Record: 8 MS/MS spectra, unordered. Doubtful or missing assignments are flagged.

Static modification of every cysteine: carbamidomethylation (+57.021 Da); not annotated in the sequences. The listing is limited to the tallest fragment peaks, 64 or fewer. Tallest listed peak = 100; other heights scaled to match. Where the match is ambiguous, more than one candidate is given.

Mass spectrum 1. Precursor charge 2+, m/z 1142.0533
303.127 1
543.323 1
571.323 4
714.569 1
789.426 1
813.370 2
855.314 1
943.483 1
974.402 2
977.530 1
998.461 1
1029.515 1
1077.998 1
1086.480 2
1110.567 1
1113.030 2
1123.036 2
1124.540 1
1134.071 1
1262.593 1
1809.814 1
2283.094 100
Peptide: FPVLNPATEEVICHVEEGDK, probability 0.60
Fragment annotation: {"y7": 813.37, "y9": 1086.48, "b5": 571.32, "y16-NH3": 1809.81, "parent": 2283.09}

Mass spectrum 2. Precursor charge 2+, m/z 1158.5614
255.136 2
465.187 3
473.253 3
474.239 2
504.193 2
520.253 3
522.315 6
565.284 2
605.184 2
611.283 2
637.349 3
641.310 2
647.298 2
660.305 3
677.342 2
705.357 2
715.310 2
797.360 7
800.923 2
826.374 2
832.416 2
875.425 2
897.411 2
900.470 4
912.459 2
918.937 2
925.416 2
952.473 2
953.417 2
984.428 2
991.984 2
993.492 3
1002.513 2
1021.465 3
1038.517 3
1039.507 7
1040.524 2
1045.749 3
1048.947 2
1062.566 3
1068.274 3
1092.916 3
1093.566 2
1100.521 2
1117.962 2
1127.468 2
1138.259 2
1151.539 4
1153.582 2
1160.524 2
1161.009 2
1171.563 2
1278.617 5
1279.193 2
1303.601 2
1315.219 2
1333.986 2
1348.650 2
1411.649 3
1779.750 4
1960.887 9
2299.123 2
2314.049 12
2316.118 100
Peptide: GYIWNYGALPQTWEDPHLR, probability 0.90
Calculated mass: 2315.1124 Da
Protein's organism: Mus musculus
Fragment annotation: {"y4": 522.32, "y5": 637.35, "y7": 952.47, "y10": 1278.62, "y16++": 991.98, "b4": 520.25, "b6": 797.36, "b8": 925.42, "b9": 1038.52, "y17-H2O++": 1039.51, "b9-NH3": 1021.47, "parent": 2316.12}

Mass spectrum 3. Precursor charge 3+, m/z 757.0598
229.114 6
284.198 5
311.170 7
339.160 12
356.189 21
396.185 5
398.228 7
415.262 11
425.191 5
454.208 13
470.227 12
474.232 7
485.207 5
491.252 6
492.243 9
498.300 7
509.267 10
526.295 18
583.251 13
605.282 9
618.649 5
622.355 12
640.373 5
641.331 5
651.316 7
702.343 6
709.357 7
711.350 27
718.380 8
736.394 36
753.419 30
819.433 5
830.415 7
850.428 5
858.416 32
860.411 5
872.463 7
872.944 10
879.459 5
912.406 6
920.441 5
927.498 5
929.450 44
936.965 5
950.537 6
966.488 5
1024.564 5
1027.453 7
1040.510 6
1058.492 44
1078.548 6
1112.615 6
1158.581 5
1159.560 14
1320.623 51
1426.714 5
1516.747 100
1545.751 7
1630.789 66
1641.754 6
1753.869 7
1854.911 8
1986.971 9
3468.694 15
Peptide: LGINQINPVYVEAFKECFK, probability 0.99
Calculated mass: 2268.1613 Da
Fragment annotation: {"y3": 454.21, "y4": 583.25, "y5": 711.35, "y6": 858.42, "y7": 929.45, "y8": 1058.49, "y10": 1320.62, "y12": 1516.75, "y13": 1630.79, "y18++": 1078.55, "b3": 284.20, "b5": 526.30, "b7": 753.42, "b10": 1112.62, "y15-NH3": 1854.91, "b5-NH3": 509.27, "b6-NH3": 622.36, "b7-NH3": 736.39, "a5": 498.30, "int NPV": 311.17, "int INQ": 356.19, "int NPVY": 474.23, "int VYVE": 491.25}

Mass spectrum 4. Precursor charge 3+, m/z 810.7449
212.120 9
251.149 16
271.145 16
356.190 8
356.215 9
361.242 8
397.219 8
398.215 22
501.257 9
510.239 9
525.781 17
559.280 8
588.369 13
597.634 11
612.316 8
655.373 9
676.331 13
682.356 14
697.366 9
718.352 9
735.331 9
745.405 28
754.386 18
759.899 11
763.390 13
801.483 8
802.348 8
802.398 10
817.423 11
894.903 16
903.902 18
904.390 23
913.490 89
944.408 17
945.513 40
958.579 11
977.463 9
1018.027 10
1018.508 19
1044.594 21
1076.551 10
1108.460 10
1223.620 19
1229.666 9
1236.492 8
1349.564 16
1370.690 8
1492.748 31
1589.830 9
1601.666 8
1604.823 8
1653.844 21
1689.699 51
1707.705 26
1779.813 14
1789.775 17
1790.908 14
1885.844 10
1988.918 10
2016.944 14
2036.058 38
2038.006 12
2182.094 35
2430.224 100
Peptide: FTFPFHQALSGFHPAPLCSIR, probability 0.90
Calculated mass: 2429.2103 Da
Protein's organism: Mus musculus
Fragment annotation: {"y6": 745.41, "y8": 913.49, "y9++": 525.78, "y14++": 763.39, "y15": 1653.84, "y16": 1790.91, "y18++": 1018.03, "y19": 2182.09, "y14-H2O++": 754.39, "b18-H2O": 2038.01, "parent": 2430.22}

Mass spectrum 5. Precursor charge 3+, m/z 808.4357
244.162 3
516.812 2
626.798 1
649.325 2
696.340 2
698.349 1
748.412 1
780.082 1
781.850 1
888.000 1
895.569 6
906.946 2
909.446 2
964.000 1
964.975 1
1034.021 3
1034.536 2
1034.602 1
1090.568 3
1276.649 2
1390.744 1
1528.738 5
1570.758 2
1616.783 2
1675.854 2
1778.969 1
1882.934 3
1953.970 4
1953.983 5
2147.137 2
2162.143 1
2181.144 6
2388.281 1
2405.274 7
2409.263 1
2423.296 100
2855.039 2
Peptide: YLDKEHYTLIDHSPVAAILPK, probability 0.90
Calculated mass: 2422.2896 Da
Protein's organism: Mus musculus
Fragment annotation: {"y2": 244.16, "y9": 895.57, "y10++": 516.81, "y16++": 888.00, "y19": 2147.14, "b5": 649.33, "b10": 1276.65, "b11++": 696.34, "b12": 1528.74, "b16": 1882.93, "b17": 1953.97, "b18++": 1034.02, "b19++": 1090.57, "b19-H2O": 2162.14, "parent": 2423.30}

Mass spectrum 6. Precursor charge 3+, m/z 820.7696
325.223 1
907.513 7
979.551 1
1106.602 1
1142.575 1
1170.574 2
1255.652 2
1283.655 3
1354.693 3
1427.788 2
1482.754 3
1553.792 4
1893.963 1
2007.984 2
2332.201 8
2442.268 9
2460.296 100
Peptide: KPVKDFASCHLAQAPNHVVVSR, probability 0.90
Calculated mass: 2459.2856 Da
Fragment annotation: {"y8": 907.51, "y10": 1106.60, "y13": 1427.79, "y18": 2007.98, "y21": 2332.20, "b3": 325.22, "b10": 1170.57, "b11": 1283.66, "b12": 1354.69, "b13": 1482.75, "b14": 1553.79, "a10": 1142.58, "parent": 2460.30}

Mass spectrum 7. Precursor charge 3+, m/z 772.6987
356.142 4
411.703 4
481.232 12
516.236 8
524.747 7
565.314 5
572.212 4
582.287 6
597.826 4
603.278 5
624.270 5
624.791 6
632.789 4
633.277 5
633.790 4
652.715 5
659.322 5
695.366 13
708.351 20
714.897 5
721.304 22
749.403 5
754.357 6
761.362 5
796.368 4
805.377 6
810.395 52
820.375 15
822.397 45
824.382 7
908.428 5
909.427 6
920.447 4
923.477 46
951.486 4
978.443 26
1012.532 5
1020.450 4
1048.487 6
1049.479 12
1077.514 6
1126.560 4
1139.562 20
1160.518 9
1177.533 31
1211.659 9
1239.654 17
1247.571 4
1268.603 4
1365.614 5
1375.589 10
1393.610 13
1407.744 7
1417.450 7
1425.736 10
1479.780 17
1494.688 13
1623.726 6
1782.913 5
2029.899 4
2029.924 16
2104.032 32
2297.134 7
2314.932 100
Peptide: KPGMFFNPEESELDLTYGNK, probability 0.99
Calculated mass: 2315.0780 Da
Protein's organism: Mus musculus
Fragment annotation: {"y4": 481.23, "y5": 582.29, "y6": 695.37, "y7": 810.40, "y8": 923.48, "y10": 1139.56, "y11": 1268.60, "y13": 1494.69, "b6": 708.35, "b7": 822.40, "b7++": 411.70, "b9": 1048.49, "b9++": 524.75, "b10": 1177.53, "b11++": 632.79, "b12": 1393.61, "y14-NH3++": 796.37, "b7-NH3": 805.38, "b9-NH3++": 516.24, "b10-NH3": 1160.52, "b11-NH3++": 624.27, "b12-H2O": 1375.59, "b16-H2O++": 909.43, "a12": 1365.61, "int PEE": 356.14}

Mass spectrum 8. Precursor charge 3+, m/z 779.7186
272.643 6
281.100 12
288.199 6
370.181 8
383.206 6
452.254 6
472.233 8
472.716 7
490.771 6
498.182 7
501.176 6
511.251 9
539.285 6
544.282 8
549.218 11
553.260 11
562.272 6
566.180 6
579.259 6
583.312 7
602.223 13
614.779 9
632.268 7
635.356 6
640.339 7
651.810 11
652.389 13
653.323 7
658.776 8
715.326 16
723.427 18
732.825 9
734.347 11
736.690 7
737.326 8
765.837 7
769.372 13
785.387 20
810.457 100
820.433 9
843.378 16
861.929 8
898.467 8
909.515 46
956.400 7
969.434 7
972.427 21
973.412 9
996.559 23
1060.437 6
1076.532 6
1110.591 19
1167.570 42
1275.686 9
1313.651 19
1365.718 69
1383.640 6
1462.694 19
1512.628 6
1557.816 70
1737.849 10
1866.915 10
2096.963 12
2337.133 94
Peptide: LKDDQDGAEPSANSVSAHNLLR, probability 0.99
Calculated mass: 2336.1357 Da
Protein's organism: Mus musculus
Fragment annotation: {"y2": 288.20, "y5": 652.39, "y6": 723.43, "y7": 810.46, "y8": 909.52, "y9": 996.56, "y10": 1110.59, "y13": 1365.72, "y17": 1737.85, "b4": 472.23, "b6": 715.33, "b8": 843.38, "b9": 972.43, "y5-NH3": 635.36, "parent": 2337.13}

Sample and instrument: The sample material stems from Mus musculus. Digest: trypsin. Spectra were acquired on timsTOF Pro. The peak lists were processed by MaxQuant, which moves fragments of known charge to their 1+ m/z.